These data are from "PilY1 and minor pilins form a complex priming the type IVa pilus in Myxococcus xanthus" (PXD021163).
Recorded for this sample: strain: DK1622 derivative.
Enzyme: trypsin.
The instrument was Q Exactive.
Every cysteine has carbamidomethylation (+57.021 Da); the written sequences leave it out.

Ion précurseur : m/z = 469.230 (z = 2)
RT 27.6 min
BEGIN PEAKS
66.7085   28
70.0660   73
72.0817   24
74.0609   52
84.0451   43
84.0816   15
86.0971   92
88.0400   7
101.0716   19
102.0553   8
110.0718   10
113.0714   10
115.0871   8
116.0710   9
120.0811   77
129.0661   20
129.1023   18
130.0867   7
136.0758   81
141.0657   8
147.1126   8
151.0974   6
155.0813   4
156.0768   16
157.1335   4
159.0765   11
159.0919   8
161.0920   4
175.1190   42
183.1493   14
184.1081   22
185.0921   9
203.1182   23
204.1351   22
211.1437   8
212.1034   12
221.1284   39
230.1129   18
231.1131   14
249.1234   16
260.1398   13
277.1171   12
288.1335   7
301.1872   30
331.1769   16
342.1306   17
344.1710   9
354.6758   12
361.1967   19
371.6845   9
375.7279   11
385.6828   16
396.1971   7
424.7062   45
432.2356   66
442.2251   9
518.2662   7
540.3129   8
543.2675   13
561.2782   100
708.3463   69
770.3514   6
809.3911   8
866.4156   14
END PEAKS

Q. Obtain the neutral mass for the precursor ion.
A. It comes to 936.445 Da, via (m/z − 1.00728) × 2.

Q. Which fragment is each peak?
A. 175.12: y1 +R; 361.20: y2 +W; 432.24: y3 +A; 561.28: y4 +E; 708.35: y5 +F; 354.68: y5^2; 809.39: y6 +T; 866.42: y7 +G; 129.07: b2 +AG; 230.11: b3 +T; 344.17: y2-NH3; 543.27: y4-H2O; 396.20: y6-H2O^2; 424.71: y7-H2O^2; 212.10: b3-H2O; 101.07: a2; 74.06: imm(T); 84.05: imm(E-H2O); 102.06: imm(E); 120.08: imm(F); 159.09: imm(W)

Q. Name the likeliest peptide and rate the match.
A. AGTFEAWR, firm, 99%

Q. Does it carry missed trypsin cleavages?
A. It has none.

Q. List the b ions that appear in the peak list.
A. b2 and b3.

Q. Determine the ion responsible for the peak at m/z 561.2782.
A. The peak at m/z 561.2782 belongs to y4, i.e. the last 4 residues (EAWR), charge 1+.

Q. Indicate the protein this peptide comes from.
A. Lipoprotein (MXAN_5293, Q1D1M8), residues 213 to 220.